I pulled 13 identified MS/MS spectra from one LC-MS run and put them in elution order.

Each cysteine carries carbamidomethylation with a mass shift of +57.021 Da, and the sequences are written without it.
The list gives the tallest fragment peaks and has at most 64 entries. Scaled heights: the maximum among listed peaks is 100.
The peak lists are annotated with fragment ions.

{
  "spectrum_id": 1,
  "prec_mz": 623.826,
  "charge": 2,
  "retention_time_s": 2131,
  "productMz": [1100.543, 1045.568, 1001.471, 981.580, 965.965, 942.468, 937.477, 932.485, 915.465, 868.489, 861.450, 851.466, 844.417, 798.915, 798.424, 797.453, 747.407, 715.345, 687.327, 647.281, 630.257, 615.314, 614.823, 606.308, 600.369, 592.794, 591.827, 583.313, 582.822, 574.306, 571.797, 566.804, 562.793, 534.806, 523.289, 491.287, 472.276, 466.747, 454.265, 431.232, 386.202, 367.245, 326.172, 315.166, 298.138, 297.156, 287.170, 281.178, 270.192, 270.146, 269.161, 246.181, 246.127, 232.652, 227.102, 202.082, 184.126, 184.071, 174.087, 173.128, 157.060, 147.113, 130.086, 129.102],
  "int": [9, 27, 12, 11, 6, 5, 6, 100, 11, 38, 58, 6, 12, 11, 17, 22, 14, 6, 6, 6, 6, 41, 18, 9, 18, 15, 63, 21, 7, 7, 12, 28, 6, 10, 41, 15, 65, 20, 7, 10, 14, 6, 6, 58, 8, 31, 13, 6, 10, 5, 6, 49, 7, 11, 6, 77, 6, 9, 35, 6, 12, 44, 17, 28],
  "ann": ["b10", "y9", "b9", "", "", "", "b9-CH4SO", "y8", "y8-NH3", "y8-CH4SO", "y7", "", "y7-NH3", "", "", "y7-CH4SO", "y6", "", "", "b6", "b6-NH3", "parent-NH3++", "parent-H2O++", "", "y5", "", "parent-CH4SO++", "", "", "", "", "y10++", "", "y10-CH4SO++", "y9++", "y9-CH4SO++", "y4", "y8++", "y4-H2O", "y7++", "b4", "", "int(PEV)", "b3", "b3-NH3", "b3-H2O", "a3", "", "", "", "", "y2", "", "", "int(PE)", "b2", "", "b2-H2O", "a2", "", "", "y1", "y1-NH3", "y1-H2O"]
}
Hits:
1. NSLANM[Oxidation]KPEVK (prob. 99%)

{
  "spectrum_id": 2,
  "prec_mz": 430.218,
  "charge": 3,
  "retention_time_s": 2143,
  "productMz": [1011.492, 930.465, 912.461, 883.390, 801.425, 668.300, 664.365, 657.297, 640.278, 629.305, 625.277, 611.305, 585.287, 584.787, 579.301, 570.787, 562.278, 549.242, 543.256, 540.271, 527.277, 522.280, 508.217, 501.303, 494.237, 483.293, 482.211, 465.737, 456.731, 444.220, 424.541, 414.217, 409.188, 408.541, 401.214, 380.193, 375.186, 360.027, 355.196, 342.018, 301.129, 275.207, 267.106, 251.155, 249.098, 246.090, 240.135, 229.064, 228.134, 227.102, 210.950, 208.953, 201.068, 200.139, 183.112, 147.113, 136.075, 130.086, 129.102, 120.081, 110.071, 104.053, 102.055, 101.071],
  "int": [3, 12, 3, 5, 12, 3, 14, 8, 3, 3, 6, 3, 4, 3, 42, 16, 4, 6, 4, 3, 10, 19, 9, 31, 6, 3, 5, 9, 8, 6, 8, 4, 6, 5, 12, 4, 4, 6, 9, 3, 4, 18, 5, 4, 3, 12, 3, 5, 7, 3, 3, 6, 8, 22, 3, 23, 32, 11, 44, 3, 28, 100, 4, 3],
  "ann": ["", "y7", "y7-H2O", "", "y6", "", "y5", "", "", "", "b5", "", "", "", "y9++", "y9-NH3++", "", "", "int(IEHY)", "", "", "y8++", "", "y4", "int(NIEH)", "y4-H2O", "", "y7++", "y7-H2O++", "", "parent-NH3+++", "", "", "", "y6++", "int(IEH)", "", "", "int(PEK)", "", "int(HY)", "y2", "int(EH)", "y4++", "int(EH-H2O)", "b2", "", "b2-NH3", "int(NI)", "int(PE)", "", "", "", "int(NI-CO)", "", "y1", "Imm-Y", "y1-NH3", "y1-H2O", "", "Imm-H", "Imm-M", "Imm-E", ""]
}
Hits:
1. MNIEHYPEKK (prob. 99%)

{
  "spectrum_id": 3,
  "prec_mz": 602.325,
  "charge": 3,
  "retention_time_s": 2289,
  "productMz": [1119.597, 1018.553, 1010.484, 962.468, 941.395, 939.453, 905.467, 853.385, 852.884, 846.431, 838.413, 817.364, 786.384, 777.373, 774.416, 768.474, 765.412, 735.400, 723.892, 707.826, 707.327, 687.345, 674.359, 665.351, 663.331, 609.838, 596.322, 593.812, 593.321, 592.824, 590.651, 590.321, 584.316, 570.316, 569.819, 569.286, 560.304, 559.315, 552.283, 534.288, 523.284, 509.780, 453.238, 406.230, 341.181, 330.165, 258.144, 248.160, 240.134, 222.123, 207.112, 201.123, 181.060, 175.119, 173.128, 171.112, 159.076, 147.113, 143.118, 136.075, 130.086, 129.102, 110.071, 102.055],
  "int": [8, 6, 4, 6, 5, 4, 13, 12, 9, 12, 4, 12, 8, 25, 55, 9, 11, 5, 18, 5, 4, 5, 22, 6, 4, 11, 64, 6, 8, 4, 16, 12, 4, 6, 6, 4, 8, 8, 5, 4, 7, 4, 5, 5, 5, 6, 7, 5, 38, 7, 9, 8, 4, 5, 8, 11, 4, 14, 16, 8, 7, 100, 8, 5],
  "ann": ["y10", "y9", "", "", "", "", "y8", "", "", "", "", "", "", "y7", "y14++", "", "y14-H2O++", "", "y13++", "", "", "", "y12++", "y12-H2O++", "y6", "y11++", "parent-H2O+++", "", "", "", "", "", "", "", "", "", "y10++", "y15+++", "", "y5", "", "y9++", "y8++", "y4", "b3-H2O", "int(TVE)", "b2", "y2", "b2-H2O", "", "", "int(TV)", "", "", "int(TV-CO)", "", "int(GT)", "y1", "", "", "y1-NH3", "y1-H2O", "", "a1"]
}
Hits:
1. EKTVEVTLKNEQGTTK (prob. 99%)

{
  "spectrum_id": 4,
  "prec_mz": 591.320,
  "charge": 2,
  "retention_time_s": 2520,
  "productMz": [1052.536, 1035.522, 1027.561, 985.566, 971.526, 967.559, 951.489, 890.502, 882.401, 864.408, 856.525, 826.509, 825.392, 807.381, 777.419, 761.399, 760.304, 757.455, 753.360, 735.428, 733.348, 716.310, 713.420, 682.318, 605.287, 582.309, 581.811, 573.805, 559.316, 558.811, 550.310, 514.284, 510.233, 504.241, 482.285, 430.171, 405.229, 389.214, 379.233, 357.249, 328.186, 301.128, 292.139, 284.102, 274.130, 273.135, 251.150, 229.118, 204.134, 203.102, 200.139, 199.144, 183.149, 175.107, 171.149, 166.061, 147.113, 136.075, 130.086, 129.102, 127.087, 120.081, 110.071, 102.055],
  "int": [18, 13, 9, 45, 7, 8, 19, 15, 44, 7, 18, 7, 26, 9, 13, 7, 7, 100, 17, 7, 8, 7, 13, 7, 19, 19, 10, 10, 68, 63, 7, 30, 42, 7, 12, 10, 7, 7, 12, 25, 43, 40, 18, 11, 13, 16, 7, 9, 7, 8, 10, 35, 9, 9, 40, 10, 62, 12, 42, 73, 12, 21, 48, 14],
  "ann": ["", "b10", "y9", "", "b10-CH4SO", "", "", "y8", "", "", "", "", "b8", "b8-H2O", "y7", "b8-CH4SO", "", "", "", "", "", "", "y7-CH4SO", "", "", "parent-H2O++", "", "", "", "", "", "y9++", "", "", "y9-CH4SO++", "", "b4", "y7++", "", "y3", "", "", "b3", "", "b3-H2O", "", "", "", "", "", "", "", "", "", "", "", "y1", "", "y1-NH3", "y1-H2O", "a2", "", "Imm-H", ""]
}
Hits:
1. GPHLM[Oxidation]TTAPIK (prob. 99%)
Likely also present: YHEAMGAFEK (2+, m/z 591.76): b2 301.128, b3 430.171, y7 753.360, b7 760.304, y8 882.401

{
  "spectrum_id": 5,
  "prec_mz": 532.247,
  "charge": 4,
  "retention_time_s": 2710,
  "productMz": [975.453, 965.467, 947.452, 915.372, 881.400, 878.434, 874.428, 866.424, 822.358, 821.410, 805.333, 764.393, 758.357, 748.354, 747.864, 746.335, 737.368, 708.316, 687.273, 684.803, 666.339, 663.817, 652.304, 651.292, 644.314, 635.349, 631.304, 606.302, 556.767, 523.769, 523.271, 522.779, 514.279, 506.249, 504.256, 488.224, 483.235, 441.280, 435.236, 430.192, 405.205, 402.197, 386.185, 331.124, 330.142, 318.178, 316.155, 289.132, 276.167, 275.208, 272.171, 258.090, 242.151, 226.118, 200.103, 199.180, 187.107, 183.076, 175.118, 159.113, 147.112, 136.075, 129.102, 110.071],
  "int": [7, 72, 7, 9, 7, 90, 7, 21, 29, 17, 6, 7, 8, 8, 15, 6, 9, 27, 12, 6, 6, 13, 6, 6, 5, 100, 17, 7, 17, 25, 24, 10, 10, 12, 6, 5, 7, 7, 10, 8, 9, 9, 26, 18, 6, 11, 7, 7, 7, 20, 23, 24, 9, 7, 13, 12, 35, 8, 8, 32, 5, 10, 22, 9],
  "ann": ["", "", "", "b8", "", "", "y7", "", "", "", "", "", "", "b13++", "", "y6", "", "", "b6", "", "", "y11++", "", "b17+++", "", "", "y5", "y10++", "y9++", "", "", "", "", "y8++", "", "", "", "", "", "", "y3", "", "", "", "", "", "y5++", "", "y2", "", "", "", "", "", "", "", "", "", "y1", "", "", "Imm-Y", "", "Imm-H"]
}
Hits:
1. GDDHVYLDVTHKDPEETR (prob. 99%)
Likely also present: VSGGEPYLSR (2+, m/z 532.77): b2 187.107, b5 430.192, y5 635.349, y6 764.393, y7 821.410, y8 878.434, y9 965.467

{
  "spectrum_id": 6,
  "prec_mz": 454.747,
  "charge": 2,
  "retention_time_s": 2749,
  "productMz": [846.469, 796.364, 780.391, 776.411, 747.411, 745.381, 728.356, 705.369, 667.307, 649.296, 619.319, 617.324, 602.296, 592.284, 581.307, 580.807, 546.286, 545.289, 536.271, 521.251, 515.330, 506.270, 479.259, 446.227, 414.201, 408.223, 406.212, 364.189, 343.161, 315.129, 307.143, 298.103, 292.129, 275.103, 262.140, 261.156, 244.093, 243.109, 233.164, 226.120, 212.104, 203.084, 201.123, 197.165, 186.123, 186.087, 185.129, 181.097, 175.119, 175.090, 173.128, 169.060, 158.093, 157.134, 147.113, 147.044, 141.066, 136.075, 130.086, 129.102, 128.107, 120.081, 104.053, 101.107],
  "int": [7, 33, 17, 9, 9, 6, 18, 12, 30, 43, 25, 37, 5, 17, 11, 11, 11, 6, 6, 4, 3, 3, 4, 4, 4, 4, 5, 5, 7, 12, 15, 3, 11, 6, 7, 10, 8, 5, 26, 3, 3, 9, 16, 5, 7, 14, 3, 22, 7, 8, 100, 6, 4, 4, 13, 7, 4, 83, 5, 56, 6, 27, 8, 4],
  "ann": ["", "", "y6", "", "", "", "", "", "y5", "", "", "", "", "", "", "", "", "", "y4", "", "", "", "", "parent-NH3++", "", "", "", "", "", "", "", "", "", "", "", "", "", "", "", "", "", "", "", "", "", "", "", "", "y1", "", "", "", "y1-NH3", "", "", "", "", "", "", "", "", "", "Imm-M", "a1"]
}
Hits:
1. KIMMMVR (prob. 90%)
Likely also present: MAIANTMR (2+, m/z 454.23): b2 203.084, y4 521.251, y5 592.284, b6 602.296, y6 705.369, y7 776.411

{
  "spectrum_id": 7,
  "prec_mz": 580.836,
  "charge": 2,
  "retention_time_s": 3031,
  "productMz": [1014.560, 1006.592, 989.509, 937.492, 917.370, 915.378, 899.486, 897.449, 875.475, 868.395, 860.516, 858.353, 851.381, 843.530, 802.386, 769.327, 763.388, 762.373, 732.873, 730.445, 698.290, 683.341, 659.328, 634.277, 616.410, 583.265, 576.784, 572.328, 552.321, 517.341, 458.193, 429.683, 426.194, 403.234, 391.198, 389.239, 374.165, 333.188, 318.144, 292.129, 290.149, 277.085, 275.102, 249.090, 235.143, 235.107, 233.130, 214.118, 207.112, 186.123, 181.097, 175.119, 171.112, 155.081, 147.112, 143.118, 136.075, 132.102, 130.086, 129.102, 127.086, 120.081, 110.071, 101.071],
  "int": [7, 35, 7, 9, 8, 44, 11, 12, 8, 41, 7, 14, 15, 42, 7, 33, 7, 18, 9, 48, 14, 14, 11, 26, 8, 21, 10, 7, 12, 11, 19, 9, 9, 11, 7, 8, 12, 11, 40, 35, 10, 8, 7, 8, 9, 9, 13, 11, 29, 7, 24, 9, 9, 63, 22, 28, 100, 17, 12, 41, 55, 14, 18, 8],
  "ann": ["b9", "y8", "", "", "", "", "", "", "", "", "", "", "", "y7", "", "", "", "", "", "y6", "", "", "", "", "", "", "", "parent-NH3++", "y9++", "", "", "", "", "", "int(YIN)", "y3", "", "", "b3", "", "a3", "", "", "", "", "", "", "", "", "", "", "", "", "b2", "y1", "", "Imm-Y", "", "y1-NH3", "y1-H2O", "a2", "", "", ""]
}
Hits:
1. GPYINVKLEK (prob. 99%)

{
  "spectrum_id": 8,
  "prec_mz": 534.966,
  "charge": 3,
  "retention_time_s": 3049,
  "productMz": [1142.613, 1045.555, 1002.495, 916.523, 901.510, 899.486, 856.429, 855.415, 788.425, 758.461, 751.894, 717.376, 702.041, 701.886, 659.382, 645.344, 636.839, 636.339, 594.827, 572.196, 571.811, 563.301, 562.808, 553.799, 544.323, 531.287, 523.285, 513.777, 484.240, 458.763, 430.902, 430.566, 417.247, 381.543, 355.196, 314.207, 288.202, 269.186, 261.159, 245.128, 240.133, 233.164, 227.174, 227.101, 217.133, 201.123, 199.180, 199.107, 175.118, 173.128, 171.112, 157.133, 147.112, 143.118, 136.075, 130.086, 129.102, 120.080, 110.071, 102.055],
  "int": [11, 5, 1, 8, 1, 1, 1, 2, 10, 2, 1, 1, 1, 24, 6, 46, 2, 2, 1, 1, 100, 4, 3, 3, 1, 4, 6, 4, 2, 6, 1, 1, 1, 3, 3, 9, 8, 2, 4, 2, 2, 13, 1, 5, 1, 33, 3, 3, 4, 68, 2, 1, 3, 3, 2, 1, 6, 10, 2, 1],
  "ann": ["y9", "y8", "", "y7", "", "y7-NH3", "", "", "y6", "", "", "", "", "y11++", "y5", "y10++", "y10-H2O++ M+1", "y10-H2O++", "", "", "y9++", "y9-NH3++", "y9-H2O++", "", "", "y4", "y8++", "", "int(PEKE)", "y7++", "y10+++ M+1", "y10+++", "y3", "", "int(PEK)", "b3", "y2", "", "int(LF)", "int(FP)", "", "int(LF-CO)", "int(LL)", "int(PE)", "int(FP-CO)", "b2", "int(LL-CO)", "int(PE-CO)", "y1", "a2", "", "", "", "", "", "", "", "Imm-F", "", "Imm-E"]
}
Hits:
1. SLLFPEKEKNELR (prob. 99%)

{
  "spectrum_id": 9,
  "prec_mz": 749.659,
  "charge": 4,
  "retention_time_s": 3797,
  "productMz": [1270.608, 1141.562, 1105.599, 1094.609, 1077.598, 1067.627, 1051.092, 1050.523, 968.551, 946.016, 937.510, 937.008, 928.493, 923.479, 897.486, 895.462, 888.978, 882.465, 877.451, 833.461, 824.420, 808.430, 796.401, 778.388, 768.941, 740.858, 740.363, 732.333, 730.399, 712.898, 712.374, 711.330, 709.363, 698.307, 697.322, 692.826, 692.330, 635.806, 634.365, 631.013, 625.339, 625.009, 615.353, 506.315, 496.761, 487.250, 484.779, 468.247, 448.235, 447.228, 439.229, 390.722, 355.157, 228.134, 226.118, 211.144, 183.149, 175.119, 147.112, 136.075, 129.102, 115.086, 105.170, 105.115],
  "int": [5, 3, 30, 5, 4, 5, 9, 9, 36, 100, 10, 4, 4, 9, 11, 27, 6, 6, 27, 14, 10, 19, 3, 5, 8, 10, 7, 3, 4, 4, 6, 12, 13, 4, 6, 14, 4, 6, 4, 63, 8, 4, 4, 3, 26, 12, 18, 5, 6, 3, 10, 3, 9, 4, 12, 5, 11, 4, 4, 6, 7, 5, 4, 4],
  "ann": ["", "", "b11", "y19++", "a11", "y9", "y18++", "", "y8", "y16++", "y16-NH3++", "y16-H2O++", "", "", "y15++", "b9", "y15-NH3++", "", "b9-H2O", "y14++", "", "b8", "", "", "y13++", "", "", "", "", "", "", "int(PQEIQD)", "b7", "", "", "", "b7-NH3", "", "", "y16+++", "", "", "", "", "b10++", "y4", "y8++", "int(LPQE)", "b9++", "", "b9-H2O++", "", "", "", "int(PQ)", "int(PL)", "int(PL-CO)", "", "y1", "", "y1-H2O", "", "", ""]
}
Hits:
1. VSTVHNAVSPLPQEIQDIVPQKKPNEK (prob. 99%)

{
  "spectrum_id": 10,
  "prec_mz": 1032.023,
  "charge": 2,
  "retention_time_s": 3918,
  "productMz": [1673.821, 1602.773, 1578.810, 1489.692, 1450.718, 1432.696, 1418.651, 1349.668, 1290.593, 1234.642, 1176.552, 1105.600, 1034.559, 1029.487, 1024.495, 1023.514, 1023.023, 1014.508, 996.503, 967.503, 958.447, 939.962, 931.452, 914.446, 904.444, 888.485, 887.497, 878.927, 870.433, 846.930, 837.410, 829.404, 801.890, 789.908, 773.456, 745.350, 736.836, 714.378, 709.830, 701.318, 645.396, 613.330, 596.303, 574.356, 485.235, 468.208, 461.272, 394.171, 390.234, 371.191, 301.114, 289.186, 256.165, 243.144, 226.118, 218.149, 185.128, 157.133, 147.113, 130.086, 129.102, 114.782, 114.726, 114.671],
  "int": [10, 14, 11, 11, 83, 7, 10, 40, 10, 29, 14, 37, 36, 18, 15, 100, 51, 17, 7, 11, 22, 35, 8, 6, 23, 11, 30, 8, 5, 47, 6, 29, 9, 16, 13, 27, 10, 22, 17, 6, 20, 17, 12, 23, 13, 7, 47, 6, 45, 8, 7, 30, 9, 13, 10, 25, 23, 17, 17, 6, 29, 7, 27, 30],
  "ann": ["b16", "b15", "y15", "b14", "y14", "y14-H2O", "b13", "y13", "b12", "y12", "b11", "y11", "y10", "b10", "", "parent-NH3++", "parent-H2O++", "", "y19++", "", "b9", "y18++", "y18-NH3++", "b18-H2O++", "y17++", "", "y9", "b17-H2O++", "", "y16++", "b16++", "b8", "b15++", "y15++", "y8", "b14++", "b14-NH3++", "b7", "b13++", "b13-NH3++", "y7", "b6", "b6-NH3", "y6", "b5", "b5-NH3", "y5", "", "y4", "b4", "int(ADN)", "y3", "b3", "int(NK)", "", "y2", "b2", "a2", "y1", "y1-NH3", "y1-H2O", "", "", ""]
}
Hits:
1. ALADNKTDEAFNQALATAAK (prob. 99%)

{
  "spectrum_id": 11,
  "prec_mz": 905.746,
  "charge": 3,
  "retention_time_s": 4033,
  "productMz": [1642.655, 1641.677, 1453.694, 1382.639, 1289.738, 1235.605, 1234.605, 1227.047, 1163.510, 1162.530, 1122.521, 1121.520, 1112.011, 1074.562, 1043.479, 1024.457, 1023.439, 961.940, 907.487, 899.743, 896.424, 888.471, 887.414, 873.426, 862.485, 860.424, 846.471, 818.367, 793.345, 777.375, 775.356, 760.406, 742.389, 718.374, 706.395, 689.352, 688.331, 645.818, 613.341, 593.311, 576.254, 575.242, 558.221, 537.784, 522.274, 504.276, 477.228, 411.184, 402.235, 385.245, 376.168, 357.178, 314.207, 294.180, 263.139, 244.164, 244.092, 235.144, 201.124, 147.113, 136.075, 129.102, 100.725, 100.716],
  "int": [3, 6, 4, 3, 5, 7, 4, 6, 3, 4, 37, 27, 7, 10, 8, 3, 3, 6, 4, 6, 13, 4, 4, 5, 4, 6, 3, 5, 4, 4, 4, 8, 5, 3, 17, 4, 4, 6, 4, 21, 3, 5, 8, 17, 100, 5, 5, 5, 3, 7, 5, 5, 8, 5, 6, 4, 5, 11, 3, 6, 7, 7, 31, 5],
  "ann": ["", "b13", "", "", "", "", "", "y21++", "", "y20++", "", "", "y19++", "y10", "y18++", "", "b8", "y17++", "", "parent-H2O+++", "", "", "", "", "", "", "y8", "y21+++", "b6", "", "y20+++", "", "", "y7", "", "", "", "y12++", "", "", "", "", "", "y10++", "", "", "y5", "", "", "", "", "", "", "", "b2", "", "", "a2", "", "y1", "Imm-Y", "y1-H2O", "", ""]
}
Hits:
1. YVETHYTEWTDTDPMKQIGTGDK (prob. 99%)
Likely also present: QDIAM[Oxidation]LPAGNDYSQAAK (2+, m/z 904.93): b2 244.092, b3 357.178, y5 504.276, b6 688.331, y11 1121.520, y12 1234.605

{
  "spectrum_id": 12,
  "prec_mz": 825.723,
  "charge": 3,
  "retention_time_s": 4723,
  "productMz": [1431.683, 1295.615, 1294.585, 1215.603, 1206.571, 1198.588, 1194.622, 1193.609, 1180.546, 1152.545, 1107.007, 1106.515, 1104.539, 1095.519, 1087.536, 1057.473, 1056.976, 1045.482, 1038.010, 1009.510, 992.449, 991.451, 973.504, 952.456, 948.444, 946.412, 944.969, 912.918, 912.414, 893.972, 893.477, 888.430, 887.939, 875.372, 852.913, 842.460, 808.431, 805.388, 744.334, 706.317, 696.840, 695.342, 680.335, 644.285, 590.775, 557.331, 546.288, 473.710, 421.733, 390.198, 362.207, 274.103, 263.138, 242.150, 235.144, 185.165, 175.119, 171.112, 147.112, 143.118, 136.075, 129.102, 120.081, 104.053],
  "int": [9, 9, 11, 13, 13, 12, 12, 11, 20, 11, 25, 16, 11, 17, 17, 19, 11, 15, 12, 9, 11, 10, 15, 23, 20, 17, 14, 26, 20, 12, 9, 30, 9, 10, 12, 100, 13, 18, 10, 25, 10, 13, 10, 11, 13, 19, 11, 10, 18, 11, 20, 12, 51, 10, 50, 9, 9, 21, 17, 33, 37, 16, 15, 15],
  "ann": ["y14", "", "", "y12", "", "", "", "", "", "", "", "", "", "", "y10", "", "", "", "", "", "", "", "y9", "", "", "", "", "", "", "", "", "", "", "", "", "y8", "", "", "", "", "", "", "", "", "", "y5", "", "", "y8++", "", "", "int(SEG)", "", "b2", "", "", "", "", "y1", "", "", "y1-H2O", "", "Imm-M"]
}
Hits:
1. QLVANGCMAVSEGANMPSTPEAIK (prob. 90%)
Likely also present: YVVMSAPSKDDTPMFVCGVNEK (3+, m/z 825.38): b2 263.138, b3 362.207, y3 390.198, y5 546.288, y6 706.317, y7 805.388, y8 952.456, y10 1180.546

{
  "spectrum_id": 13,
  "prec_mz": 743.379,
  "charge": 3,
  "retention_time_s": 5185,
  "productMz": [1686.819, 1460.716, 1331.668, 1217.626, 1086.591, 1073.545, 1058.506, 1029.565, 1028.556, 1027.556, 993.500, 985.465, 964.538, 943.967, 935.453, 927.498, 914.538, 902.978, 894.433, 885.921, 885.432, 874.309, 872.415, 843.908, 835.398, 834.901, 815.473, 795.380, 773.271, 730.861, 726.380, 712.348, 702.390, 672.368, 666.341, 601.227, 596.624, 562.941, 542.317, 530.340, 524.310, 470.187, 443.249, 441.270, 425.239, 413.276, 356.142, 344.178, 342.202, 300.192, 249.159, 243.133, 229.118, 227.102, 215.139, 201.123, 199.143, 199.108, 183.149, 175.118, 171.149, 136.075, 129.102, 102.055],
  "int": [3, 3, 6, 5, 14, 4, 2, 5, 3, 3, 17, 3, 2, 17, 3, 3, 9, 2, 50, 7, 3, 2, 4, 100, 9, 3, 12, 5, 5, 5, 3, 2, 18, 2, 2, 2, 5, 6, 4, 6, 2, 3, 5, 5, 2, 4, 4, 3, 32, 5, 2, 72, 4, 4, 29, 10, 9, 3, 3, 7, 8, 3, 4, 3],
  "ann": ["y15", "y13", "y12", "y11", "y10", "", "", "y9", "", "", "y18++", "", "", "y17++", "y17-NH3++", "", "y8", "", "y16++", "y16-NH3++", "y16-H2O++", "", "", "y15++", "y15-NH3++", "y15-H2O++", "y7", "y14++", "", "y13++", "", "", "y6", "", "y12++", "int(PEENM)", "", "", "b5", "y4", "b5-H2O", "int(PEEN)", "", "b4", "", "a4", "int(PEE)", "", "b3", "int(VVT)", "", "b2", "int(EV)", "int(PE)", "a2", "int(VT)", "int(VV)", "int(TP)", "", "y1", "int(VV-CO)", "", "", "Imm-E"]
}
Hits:
1. LEVVTPEENMGDVIGDLNKR (prob. 99%)

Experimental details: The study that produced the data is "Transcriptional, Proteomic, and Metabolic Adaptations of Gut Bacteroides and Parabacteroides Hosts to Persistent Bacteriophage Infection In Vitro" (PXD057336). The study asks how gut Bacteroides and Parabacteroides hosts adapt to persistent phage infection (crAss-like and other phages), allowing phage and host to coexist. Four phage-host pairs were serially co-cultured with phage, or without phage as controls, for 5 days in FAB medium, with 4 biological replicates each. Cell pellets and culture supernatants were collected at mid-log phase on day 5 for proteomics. enzyme=trypsin. Fragmentation was carried out by HCD, with Orbitrap Exploris 480 as the instrument.